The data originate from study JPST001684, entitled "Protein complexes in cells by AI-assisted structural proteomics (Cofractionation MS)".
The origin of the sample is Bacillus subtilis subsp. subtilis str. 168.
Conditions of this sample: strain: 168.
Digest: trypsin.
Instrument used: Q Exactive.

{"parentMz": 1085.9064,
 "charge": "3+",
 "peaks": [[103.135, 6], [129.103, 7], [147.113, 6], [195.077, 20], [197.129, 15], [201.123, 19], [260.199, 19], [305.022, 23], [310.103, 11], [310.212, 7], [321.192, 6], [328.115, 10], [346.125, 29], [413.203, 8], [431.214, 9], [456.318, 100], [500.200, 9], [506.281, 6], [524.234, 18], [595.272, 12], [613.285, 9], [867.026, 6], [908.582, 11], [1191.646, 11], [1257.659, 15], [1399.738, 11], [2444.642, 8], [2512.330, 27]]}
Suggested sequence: ETDITALMTAVTEEAEASLNRTPELLPVLK - low
Precursor neutral mass: 3254.697 Da
Fragment assignments: y1-18 = 129.103, y1 = 147.113, internal PV = 197.129, internal VT = 201.123, y2 = 260.199, internal LPV = 310.212, b3-18 = 328.115, b3 = 346.125, internal TDIT = 431.214, y4 = 456.318, b6-18 = 613.285, y8 = 908.582, y23 = 2512.330